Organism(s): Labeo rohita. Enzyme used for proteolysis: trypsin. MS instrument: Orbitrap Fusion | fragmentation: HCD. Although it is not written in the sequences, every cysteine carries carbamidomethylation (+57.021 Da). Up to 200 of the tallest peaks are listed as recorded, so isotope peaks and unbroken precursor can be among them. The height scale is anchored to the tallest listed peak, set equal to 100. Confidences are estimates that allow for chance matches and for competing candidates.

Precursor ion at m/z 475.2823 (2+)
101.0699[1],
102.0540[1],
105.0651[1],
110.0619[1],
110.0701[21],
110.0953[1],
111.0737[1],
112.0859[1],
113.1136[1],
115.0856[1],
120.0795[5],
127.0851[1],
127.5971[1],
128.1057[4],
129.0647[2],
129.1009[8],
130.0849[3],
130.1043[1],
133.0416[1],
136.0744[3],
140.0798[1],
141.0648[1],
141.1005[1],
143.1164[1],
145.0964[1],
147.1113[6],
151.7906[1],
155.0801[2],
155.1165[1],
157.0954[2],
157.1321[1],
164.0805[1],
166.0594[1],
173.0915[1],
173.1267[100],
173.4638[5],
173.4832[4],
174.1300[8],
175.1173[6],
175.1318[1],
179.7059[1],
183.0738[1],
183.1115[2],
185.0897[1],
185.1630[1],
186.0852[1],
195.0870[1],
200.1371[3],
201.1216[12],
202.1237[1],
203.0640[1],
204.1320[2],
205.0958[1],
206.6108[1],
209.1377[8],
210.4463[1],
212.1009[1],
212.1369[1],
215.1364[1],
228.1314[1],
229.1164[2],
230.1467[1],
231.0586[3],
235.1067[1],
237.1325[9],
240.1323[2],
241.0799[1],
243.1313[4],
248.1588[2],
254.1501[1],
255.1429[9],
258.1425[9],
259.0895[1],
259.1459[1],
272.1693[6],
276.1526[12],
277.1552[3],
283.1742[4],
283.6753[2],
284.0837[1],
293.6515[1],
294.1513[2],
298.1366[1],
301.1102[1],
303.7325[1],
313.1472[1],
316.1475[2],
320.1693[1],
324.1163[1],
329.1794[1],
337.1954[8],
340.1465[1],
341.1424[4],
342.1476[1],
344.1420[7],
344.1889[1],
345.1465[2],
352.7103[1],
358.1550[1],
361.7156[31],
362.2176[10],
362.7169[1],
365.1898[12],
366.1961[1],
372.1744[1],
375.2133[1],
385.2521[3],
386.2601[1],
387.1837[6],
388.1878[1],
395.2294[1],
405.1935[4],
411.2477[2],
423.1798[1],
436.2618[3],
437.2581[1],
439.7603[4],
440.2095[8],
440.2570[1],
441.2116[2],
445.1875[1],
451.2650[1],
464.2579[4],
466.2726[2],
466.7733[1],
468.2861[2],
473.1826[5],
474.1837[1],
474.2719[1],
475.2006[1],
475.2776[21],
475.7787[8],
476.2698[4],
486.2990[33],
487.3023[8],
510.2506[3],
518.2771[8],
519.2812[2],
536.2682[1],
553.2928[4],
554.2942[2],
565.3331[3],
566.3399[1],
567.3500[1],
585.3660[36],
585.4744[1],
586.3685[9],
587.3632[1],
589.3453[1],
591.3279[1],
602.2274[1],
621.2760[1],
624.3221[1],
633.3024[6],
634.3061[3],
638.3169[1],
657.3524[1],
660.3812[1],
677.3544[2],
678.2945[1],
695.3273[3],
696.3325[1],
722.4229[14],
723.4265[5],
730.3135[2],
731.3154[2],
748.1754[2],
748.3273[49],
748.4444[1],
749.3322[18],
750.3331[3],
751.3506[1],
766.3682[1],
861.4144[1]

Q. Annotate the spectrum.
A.
101.0699  a2+
110.0701  immonium H
111.0737  immonium H isotope
112.0859  immonium R-NH3
129.0647  b2+
175.1173  y1+
200.1371  a3+
228.1314  b3+
255.1429  y2-NH3+
272.1693  y2+
294.1513  int GVH
337.1954  a4+
352.7103  y6-H2O++
361.7156  y6++
362.2176  y6++ isotope
362.7169  y6++ 2nd isotope
365.1898  b4+
366.1961  b4+ isotope
385.2521  y3+
411.2477  y7++
436.2618  a5+
439.7603  y8++
451.2650  int HVTL
464.2579  b5+
466.2726  precursor-H2O++
466.7733  precursor-H2O++ isotope
468.2861  y4-H2O+
475.2776  precursor++
475.7787  precursor++ isotope
486.2990  y4+
487.3023  y4+ isotope
567.3500  y5-H2O+
585.3660  y5+
586.3685  y5+ isotope
660.3812  b7-H2O+
722.4229  y6+
723.4265  y6+ isotope

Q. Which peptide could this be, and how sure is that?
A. AGVHVTLPR
Assignment confidence: almost certain
Also possible: n/a